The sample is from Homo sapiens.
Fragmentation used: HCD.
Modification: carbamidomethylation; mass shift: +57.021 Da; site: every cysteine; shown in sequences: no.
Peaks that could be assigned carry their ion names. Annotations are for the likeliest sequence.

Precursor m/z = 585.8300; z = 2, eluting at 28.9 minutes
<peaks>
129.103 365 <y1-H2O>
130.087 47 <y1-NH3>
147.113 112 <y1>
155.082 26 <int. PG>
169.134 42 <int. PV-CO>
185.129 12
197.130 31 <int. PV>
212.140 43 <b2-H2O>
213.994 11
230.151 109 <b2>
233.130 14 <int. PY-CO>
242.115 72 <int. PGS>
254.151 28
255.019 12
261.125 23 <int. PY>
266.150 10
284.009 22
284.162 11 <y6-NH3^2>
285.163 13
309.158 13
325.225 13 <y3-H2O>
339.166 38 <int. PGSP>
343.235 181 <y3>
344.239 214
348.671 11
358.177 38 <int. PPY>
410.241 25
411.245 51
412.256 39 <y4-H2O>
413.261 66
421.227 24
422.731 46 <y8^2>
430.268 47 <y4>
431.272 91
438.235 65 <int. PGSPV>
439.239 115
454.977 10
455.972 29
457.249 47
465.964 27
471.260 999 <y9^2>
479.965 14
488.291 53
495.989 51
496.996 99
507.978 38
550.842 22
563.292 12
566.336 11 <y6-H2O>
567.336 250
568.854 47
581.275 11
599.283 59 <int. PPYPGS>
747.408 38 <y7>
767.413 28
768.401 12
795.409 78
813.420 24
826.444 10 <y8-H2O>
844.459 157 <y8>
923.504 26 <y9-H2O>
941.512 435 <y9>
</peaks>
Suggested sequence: TKPPYPGSPVK 0.90
Modified residues: none; Elemental formula: C55H87N13O15; Calculated monoisotopic mass: 1169.6445 Da; Error: +0.8 ppm; Matched intensity: 66%; Bond coverage: 6 of 10; Residues the ladder does not order: T1-K2, Y5-G7, P9-V10